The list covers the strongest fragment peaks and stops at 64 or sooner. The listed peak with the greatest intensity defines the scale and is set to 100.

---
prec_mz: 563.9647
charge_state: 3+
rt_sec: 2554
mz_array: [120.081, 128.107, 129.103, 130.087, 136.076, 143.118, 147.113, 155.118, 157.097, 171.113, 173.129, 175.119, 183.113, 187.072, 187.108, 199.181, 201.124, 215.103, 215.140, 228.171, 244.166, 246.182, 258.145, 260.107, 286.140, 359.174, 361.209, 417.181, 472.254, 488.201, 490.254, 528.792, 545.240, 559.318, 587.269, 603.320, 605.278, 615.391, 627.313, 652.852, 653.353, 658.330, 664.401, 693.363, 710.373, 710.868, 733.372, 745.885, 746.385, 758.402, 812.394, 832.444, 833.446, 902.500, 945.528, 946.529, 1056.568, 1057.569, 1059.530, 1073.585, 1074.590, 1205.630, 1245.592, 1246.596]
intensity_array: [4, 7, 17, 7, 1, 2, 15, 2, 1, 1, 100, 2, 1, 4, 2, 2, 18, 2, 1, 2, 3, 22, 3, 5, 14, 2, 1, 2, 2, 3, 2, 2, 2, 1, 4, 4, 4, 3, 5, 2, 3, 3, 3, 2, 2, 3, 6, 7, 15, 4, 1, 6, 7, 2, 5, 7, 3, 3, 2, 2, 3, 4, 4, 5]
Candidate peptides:
1. TVADVMQLVKDEDVK | firm
Modifications: none | Chemical formula: C72H124N18O26S | Monoisotopic mass: 1688.8655 Da | Intensity explained: 68% | Cleavages seen: 10 of 14
Identified fragments: 173.129 is a2, 246.182 is y2, 201.124 is b2, 129.103 is y1-H2O, 147.113 is y1, 286.140 is int(VAD), 130.087 is y1-NH3, 733.372 is y6, 832.444 is y7, 945.528 is y8, 260.107 is int(MQ), 587.269 is y5-H2O, 187.072 is int(AD), 605.278 is y5, 1057.569 is y9-NH3 M+1, 488.201 is int(KDED), 244.166 is a3, 1056.568 is y9-NH3, 228.171 is y2-H2O, 490.254 is y4, 187.108 is int(DV-CO), 143.118 is int(VA-CO), 359.174 is int(VMQ), 1073.585 is y9, 417.181 is int(ADVM), 215.103 is int(DV), 183.113 is b2-H2O, 361.209 is y3, 171.113 is int(VA)

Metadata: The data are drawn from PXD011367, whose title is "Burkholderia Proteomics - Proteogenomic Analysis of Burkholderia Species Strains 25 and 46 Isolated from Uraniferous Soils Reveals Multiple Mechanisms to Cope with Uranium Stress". Source species: Burkholderia sp. H5.7(2011). Conditions of this sample: strain: SRS-46; genome: SAMN08567954; material: cells; treatment: untreated (no uranium); dose: 0 µM uranium; time: 1 day; medium: 4 M medium with 0.04% yeast extract. Protease: trypsin. Instrument = Q Exactive.